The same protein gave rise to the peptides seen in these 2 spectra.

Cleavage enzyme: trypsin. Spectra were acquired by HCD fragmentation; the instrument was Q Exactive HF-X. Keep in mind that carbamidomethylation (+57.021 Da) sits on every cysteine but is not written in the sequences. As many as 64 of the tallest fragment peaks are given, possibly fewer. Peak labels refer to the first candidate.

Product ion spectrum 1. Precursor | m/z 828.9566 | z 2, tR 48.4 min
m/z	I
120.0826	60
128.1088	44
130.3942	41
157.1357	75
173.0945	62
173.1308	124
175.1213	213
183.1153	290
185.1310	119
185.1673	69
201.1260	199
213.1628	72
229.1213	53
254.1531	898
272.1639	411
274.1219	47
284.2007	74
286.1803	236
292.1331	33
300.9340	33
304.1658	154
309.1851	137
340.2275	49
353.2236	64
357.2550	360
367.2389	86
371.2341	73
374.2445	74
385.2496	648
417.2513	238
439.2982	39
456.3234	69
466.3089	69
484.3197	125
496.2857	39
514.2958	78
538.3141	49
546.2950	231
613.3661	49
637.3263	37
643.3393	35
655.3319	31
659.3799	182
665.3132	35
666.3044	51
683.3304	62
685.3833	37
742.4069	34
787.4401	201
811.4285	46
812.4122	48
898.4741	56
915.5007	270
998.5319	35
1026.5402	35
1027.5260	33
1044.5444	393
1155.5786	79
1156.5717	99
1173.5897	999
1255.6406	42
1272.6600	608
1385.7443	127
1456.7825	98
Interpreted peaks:
mz,ion
175.1213,y1 +R
304.1658,y2 +E
417.2513,y3 +L
546.2950,y4 +E
659.3799,y5 +L
787.4401,y6 +Q
915.5007,y7 +Q
1044.5444,y8 +E
1173.5897,y9 +E
1272.6600,y10 +V
1385.7443,y11 +L
1456.7825,y12 +A
201.1260,b2 +VT
272.1639,b3 +A
385.2496,b4 +L
484.3197,b5 +V
613.3661,b6 +E
742.4069,b7 +E
998.5319,b9 +QQ
898.4741,y7-NH3
1026.5402,y8-H2O
1027.5260,y8-NH3
1155.5786,y9-H2O
1156.5717,y9-NH3
1255.6406,y10-NH3
183.1153,b2-H2O
254.1531,b3-H2O
367.2389,b4-H2O
466.3089,b5-H2O
173.1308,a2
357.2550,a4
456.3234,a5
157.1357,int. AL-CO
173.0945,int. TA
185.1310,int. AL
185.1673,int. LV-CO
213.1628,int. LV
229.1213,int. VE
284.2007,int. ALV
286.1803,int. TAL
Assignment: VTALVEEQQLELER
Conf.: 99%
Close rivals: none in contention

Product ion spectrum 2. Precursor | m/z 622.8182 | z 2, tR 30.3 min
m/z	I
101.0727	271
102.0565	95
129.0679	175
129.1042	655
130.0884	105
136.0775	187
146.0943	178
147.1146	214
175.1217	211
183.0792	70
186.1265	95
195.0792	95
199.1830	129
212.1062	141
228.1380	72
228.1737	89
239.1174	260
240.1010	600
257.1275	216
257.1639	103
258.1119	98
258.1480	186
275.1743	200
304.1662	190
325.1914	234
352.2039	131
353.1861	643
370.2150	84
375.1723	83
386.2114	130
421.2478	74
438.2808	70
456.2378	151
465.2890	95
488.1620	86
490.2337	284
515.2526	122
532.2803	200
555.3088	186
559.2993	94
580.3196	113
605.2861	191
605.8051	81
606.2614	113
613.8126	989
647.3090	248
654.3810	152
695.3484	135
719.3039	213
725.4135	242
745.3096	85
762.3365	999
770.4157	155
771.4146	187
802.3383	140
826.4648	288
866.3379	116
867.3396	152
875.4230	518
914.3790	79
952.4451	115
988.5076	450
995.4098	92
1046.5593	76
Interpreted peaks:
mz,ion
147.1146,y1 +K
275.1743,y2 +Q
532.2803,y4 +QE
647.3090,y5 +D
762.3365,y6 +D
875.4230,y7 +I
988.5076,y8 +L
257.1275,b2 +QQ
370.2150,b3 +L
129.1042,y1-H2O
130.0884,y1-NH3
257.1639,y2-H2O
258.1480,y2-NH3
386.2114,y3-H2O
515.2526,y4-NH3
745.3096,y6-NH3
239.1174,b2-H2O
240.1010,b2-NH3
352.2039,b3-H2O
353.1861,b3-NH3
465.2890,b4-H2O
580.3196,b5-H2O
695.3484,b6-H2O
952.4451,b8-H2O
101.0727,a1
613.8126,prec-H2O^2+
258.1119,int. QE
102.0565,E immonium
Assignment: QQLIDDQEQK
Conf.: 99%
Close rivals: none in contention

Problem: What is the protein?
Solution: Ribonuclease Y (rny, A0AAW9JNU4, Carnobacterium maltaromaticum).

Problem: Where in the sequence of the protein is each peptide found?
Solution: QQLIDDQEQK (121-130), VTALVEEQQLELER (131-144).

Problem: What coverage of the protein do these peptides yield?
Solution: They account for 24 of the protein's 518 residues (5%).